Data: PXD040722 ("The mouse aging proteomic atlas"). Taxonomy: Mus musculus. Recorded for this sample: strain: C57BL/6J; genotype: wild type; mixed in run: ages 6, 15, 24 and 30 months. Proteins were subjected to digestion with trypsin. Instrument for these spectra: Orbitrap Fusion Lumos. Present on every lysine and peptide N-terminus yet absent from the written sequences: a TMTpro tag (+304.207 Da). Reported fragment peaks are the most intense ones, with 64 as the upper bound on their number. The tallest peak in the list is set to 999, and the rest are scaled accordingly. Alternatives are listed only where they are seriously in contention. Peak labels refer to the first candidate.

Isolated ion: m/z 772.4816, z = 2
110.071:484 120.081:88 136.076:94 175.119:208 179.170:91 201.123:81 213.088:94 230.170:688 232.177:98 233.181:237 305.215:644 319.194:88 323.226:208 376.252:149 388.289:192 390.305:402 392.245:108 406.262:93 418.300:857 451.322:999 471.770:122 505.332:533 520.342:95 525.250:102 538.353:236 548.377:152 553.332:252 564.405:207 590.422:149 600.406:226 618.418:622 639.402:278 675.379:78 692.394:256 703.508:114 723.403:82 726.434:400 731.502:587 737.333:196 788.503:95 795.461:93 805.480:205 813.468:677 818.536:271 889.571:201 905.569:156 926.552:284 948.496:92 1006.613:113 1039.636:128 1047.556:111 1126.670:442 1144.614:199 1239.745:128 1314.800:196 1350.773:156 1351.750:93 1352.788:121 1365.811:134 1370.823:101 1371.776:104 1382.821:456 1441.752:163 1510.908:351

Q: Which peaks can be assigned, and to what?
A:
* 451.322 = y1
* 538.353 = y2
* 639.402 = y3
* 726.434 = y4
* 813.468 = y5
* 926.552 = y6
* 1039.636 = y7
* 1126.670 = y8
* 418.300 = b1
* 505.332 = b2
* 618.418 = b3
* 731.502 = b4
* 818.536 = b5
* 905.569 = b6
* 1006.613 = b7
* 520.342 = y2-H2O
* 795.461 = y5-H2O
* 600.406 = b3-H2O
* 390.305 = a1
* 590.422 = a3
* 703.508 = a4
* 201.123 = int(SL)
* 305.215 = intact tag

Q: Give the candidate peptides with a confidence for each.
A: LSLLSSTSK
Certainty: 99%